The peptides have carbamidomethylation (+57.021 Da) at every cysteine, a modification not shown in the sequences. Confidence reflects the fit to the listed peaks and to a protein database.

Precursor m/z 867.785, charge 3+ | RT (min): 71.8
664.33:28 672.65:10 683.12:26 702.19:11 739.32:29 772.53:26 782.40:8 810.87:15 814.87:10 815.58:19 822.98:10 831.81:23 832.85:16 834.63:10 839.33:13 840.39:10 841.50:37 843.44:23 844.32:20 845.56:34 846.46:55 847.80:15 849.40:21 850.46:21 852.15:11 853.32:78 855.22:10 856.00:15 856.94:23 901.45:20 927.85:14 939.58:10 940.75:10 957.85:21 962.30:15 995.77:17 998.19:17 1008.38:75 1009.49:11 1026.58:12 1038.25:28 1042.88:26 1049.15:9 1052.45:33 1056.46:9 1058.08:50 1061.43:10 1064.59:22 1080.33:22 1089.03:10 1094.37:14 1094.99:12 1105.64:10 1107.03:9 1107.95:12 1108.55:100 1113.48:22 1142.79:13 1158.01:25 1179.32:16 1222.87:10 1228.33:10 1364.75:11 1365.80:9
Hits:
#1 GTEVTVTIDKVTSEDSGRYGIFVK (highly likely, 90%)
Modified residues: none | Elemental formula: C114H185N29O40 | Calculated mass: 2600.3334 Da | Explained intensity: 20% | Backbone bonds with an ion: 7 of 23 | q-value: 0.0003 | From protein: Myomesin-3 (Myom3, A2ABU4) | Position in protein: 1389-1412 | Species: Mus musculus | Observed mass: 2600.333 Da | Stretches of unproven order: G1-V4, T5-V6, I8-D9, K10-D15, G17-V23
Ion assignments:
  831.81 b16^2+
  843.44 y15^2+
  939.58 y8
  957.85 y17^2+
  1008.38 y18^2+
  1026.58 y9
  1108.55 y20^2+
  1228.33 b23^2+

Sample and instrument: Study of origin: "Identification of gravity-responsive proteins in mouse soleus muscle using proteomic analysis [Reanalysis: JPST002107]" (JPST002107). Taxonomy: Mus musculus. The sample: strain: C57BL/6J; material: soleus muscle; treatment: hindlimb unloading. Peptides were generated by digestion with trypsin. Spectrometer: LTQ Orbitrap Elite. Fragment tolerance: 0.5 m/z.